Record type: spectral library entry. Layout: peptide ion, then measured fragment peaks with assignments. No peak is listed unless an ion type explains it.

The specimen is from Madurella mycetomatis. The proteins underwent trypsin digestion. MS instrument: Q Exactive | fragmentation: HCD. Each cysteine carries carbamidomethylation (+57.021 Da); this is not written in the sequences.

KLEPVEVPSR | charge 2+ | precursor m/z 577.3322
'175.1189': 26 = y1 / '197.1282': 11 = PV internal / '326.1703': 11 = EPV internal / '342.1756': 14 = y3-NH3 / '353.2185': 14 = b3-H2O / '359.2027': 19 = y3 / '458.2678': 29 = y4 / '587.3155': 13 = y5 / '679.3591': 9 = b6-NH3 / '686.3889': 10 = y6
'783.4359': 100 = y7 / '912.4828': 27 = y8 / '1025.5729': 15 = y9
Confidence: 0.99

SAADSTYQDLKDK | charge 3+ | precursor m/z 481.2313
'141.0660': 26 = b2-H2O / '143.0817': 19 = AA internal / '147.1128': 25 = y1 / '159.0766': 100 = b2 / '187.0715': 35 = AD internal / '242.1855': 11 = LK internal / '258.1084': 11 = AAD internal / '262.1394': 34 = y2 / '292.1292': 12 = YQ internal / '390.2351': 28 = y3
'407.1562': 21 = YQD internal / '503.3183': 22 = y4 / '618.3477': 32 = y5 / '728.3955': 14 = y6-H2O / '729.3820': 31 = y6-NH3 / '746.4102': 20 = y6 / '909.4666': 32 = y7 / '1010.5209': 11 = y8
Confidence: 0.99

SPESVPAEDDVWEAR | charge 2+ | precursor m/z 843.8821
'141.1020': 11 = PA-CO internal / '157.0972': 15 = a2 / '169.0972': 7 = PA internal / '175.1191': 17 = y1 / '185.0919': 27 = b2 / '199.1072': 8 = PE-CO internal / '217.0818': 7 = ES internal / '227.1024': 13 = PE internal / '246.1558': 17 = y2 / '296.1244': 38 = b3-H2O
'314.1337': 36 = b3 / '383.1549': 46 = b4-H2O / '401.1668': 15 = b4 / '413.1699': 7 = PAED internal / '482.2247': 15 = b5-H2O / '528.1909': 9 = PAEDD internal / '660.3459': 35 = y5 / '775.3752': 19 = y6 / '890.4008': 7 = y7 / '1090.4886': 8 = y9
'1187.5298': 100 = y10 / '1286.6038': 7 = y11 / '1373.6285': 10 = y12
Confidence: 0.99

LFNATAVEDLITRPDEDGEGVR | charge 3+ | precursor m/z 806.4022
'158.0921': 13 = y1-NH3 / '171.1125': 17 = AV internal / '175.1189': 41 = y1 / '186.0874': 15 = NA internal / '201.1234': 61 = VE-CO internal / '215.1389': 16 = IT internal / '229.1177': 15 = VE internal / '233.1643': 72 = a2 / '261.1597': 49 = b2 / '262.1184': 26 = FN internal
'331.2091': 31 = y3 / '375.2015': 17 = b3 / '517.2737': 100 = y5 / '632.3004': 14 = y6 / '728.8734': 71 = y13²⁺ / '761.3409': 41 = y7 / '786.3854': 24 = y14²⁺ / '850.9064': 27 = y15²⁺ / '900.4460': 33 = y16²⁺ / '935.9647': 44 = y17²⁺
'973.4167': 35 = y9 / '986.4828': 59 = y18²⁺ / '1021.9963': 31 = y19²⁺ / '1079.0287': 43 = y20²⁺ / '1213.5458': 21 = y11-NH3
Confidence: 0.99